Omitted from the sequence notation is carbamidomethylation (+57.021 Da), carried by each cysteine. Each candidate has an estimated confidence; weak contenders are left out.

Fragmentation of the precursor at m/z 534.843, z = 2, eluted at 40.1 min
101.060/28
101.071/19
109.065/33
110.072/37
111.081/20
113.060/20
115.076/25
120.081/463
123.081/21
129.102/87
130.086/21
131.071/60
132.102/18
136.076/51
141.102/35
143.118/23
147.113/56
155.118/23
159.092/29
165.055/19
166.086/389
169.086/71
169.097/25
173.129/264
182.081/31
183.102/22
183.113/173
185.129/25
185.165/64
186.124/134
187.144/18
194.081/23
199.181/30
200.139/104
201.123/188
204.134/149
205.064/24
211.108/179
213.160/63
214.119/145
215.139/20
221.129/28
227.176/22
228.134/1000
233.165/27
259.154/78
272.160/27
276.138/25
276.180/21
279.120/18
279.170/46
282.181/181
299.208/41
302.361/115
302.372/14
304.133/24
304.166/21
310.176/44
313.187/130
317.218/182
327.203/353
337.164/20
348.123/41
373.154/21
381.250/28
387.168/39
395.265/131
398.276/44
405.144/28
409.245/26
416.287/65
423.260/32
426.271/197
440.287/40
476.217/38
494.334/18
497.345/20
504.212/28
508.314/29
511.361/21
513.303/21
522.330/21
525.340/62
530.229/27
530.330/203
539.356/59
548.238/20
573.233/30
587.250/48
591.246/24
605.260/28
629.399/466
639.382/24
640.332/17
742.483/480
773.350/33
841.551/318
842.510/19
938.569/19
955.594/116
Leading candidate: LNVLVNVLGK
Chance of being right: 99%
Mods: none
Calculated mass: 1067.6703 Da
Backbone bonds with an ion: 9 of 9
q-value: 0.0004
Annotated peaks:
228.134,b2
742.483,y7
629.399,y6
327.203,b3
841.551,y8
530.330,y5
426.271,NVLV internal
317.218,y3
211.108,b2-NH3
204.134,y2
214.119,NV internal
186.124,y2-H2O
313.187,VNV internal
955.594,y9
200.139,a2
129.102,y1-H2O
416.287,y4
185.165,VL-CO internal
213.160,VL internal
539.356,b5
147.113,y1
310.176,b3-NH3
398.276,y4-H2O
299.208,a3
440.287,b4
423.260,b4-NH3
511.361,a5
130.086,y1-NH3
522.330,b5-NH3
513.303,y5-NH3
938.569,y9-NH3

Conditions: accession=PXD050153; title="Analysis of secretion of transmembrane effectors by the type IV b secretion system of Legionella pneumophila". Sample organism: Legionella pneumophila. Digestion enzyme: trypsin. Instrument: Q Exactive, HCD.